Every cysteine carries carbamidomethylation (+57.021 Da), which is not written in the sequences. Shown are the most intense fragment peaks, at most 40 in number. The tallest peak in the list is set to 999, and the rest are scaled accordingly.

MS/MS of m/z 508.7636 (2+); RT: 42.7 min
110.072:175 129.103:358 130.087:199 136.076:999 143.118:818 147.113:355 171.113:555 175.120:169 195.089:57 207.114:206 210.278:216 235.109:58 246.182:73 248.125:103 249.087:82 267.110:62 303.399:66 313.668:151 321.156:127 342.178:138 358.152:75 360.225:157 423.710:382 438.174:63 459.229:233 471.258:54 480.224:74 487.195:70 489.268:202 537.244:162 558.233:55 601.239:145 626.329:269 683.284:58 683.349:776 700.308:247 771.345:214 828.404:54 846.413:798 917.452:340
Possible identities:
#1 VAYGHENVK [99%]
Chemical formula: C45H69N13O14; Monoisotopic mass: 1015.5087 Da; Share of listed intensity explained: 85%; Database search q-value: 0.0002; From protein: Voltage-dependent anion-selective channel (porin, Q94920); Protein's organism: Drosophila melanogaster; Measured neutral mass: 1015.513 Da; Order taken from the database: none
Assignments: 147.11 -> y1, 246.18 -> y2, 360.23 -> y3, 489.27 -> y4, 626.33 -> y5, 313.67 -> y5++, 683.35 -> y6, 342.18 -> y6++, 846.41 -> y7, 423.71 -> y7++, 917.45 -> y8, 459.23 -> y8++, 171.11 -> b2, 771.35 -> b7, 129.10 -> y1-H2O, 130.09 -> y1-NH3, 471.26 -> y4-H2O, 828.40 -> y7-H2O, 143.12 -> a2, 195.09 -> internal GH, 207.11 -> internal AY-CO, 235.11 -> internal AY, 267.11 -> internal HE, 358.15 -> internal YGH, 438.17 -> internal GHEN, 480.22 -> internal HENV, 487.20 -> internal YGHE, 110.07 -> immonium H, 136.08 -> immonium Y

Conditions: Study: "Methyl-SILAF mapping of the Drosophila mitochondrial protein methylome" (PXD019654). Sample origin: Drosophila melanogaster. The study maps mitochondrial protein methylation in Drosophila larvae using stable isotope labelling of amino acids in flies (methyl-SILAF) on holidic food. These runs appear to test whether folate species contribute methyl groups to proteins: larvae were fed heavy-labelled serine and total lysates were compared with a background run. Proteins were cut into peptides with trypsin. MS2 fragmentation method: HCD.